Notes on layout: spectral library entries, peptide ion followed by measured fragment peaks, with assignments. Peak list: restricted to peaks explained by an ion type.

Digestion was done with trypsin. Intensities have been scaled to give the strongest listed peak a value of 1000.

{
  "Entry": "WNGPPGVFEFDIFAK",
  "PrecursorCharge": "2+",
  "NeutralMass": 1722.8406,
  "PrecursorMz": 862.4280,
  "peaks": [[120.080,193,"immonium F"],[147.112,126,"y1"],[155.081,176,"internal GP"],[159.091,522,"immonium W"],[218.150,130,"y2"],[284.106,206,"b2-NH3"],[301.130,84,"b2"],[341.125,67,"b3-NH3"],[358.151,59,"b3"],[365.219,162,"y3"],[478.304,118,"y4"],[593.333,77,"y5"],[691.322,57,"b7-NH3"],[740.398,143,"y6"],[869.438,146,"y7"],[1016.509,467,"y8"],[1115.578,93,"y9"],[1172.599,245,"y10"],[1269.651,1000,"y11"],[1366.704,920,"y12"],[1423.728,260,"y13"]]
}
Estimated probability: 0.99

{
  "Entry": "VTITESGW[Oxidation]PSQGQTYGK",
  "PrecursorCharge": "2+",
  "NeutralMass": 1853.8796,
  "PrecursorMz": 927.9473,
  "peaks": [[129.101,219,"y1-H2O"],[183.112,56,"b2-H2O"],[197.128,41,"internal TI-H2O"],[201.123,136,"b2"],[204.134,113,"y2"],[215.139,91,"internal TI"],[231.098,76,"internal TE"],[296.196,142,"b3-H2O"],[318.130,43,"internal TES"],[347.133,45,"internal SGW[Oxidation]"],[367.195,81,"y3"],[397.240,75,"b4-H2O"],[415.256,54,"b4"],[468.245,107,"y4"],[526.287,54,"b5-H2O"],[575.268,88,"y10-H2O++"],[653.325,202,"y6"],[762.344,66,"y14-H2O++"],[781.385,82,"y7"],[868.417,133,"y8"],[947.450,105,"y9-H2O"],[965.468,1000,"y9"],[1149.533,548,"y10-H2O"],[1167.541,75,"y10"],[1206.556,86,"y11-H2O"],[1224.566,206,"y11"],[1293.581,76,"y12-H2O"],[1311.598,279,"y12"],[1422.635,49,"y13-H2O"],[1440.641,103,"y13"]]
}
Estimated probability: 0.90